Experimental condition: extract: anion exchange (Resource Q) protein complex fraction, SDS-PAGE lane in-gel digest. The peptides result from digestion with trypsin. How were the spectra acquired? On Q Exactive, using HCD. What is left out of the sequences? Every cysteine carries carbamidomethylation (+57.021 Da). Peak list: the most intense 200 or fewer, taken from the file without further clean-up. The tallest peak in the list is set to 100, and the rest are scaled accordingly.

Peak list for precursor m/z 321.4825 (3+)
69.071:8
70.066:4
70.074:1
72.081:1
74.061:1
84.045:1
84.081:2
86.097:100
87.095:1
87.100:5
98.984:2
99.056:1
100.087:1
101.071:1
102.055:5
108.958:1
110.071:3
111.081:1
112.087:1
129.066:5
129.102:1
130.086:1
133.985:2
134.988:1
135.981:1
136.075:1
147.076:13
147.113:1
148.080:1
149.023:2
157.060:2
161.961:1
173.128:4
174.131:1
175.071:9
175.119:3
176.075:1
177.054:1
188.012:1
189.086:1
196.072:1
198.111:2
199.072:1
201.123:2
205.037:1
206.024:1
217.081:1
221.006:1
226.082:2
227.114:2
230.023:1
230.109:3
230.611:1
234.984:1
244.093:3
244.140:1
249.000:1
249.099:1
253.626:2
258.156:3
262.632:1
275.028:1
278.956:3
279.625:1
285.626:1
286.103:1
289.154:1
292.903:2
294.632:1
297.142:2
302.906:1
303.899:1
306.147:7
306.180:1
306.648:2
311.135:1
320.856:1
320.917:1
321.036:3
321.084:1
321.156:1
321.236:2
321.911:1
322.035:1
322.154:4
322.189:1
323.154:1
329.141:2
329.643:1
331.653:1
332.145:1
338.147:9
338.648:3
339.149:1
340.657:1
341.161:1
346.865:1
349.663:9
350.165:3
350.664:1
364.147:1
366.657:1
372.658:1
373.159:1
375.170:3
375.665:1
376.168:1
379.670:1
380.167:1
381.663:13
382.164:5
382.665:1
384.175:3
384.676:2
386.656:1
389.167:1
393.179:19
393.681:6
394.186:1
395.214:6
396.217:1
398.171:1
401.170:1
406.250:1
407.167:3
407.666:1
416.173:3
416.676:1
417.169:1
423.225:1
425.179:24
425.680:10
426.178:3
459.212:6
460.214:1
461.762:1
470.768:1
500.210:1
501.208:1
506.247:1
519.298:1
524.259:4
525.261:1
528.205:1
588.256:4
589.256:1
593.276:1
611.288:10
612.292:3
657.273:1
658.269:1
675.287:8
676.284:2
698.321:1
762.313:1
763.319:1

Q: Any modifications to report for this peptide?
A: Yes, modified as follows: oxidation on M7.

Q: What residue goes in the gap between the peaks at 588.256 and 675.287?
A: Subtraction gives 87.031, which matches the residue mass of serine (S) (87.032).

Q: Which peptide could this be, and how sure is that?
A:
1. ISSSEHM[+15.9949]R (confidence 99%)

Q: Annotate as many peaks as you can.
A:
84.045,imm. E-18
86.097,imm. L/I
87.100,imm. L/I 13C
102.055,imm. E
110.071,imm. H
112.087,imm. R-17
147.076,internal SS-28
148.080,internal SS-28 13C
157.060,internal SS-18
173.128,a2
174.131,a2 13C
175.071,internal SS
175.119,y1
176.075,internal SS 13C
189.086,internal SE-28
198.111,y3-64^2+
199.072,internal SE-18
201.123,b2
217.081,internal SE
230.109,y3^2+
230.611,y3^2+ 13C
258.156,y2-64
262.632,y4-64^2+
285.626,y4-18^2+
294.632,y4^2+
306.147,y5-64^2+
306.648,y5-64^2+ 13C
329.141,y5-18^2+
329.643,y5-18^2+ 13C
338.147,y5^2+
338.648,y5^2+ 13C
339.149,y5^2+ 13C2
349.663,y6-64^2+
350.165,y6-64^2+ 13C
350.664,y6-64^2+ 13C2
372.658,y6-18^2+
373.159,y6-18^2+ 13C
381.663,y6^2+
382.164,y6^2+ 13C
382.665,y6^2+ 13C2
393.179,y7-64^2+
393.681,y7-64^2+ 13C
394.186,y7-64^2+ 13C2
395.214,y3-64
396.217,y3-64 13C
416.173,y7-18^2+
416.676,y7-18^2+ 13C
425.179,y7^2+
425.680,y7^2+ 13C
426.178,y7^2+ 13C2
459.212,y3
460.214,y3 13C
524.259,y4-64
525.261,y4-64 13C
588.256,y4
589.256,y4 13C
611.288,y5-64
612.292,y5-64 13C
657.273,y5-18
675.287,y5
676.284,y5 13C
698.321,y6-64
762.313,y6
763.319,y6 13C

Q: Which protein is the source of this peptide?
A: Myomesin 2 (Myom2, Q14BI5), residues 1271 to 1278.

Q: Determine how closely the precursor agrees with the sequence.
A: Compared with the calculated m/z (321.4835), the error amounts to -3.2 ppm.